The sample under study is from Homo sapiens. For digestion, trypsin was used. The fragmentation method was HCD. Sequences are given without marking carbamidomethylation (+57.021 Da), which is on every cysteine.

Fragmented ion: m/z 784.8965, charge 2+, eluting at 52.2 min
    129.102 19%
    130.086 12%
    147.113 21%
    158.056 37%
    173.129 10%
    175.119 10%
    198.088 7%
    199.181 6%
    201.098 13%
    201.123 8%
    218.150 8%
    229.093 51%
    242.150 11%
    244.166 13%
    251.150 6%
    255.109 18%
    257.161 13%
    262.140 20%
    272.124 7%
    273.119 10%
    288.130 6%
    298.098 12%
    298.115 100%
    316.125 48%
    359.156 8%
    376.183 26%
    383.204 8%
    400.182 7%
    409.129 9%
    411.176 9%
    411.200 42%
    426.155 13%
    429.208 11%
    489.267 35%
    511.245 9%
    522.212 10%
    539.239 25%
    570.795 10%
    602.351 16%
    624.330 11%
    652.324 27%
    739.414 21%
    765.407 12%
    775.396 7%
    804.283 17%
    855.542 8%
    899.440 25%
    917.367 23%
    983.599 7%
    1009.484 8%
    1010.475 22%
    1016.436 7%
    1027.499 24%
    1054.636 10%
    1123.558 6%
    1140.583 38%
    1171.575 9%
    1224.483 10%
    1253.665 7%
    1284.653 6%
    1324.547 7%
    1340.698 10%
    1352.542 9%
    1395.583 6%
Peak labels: 147.11 y1 | 262.14 y2 | 376.18 y3 | 489.27 y4 | 602.35 y5 | 739.41 y6 | 899.44 y7 | 1027.50 y8 | 1140.58 y9 | 570.80 y9^2+ | 1253.67 y10 | 1340.70 y11 | 158.06 b2 | 229.09 b3 | 316.13 b4 | 429.21 b5 | 129.10 y1-18 | 130.09 y1-17 | 359.16 y3-17 | 1009.48 y8-18 | 1010.48 y8-17 | 1123.56 y9-17 | 298.12 b4-18 | 411.20 b5-18 | 201.10 a3 | 288.13 a4 | 173.13 int. SI-28 | 201.12 int. SI | 242.15 int. IQ | 251.15 int. HI | 298.10 int. CH | 426.16 int. QCH | 539.24 int. IQCH
Call: [Carbamyl]-GGASIIQCHILNDK
Probability correct: 99%
Elemental formula: C65H109N21O22S | Calculated monoisotopic mass: 1567.7777 Da | Precursor mass error: +0.5 ppm | Matched intensity: 69% | Taxon: Homo sapiens | Neutral mass: 1567.778 Da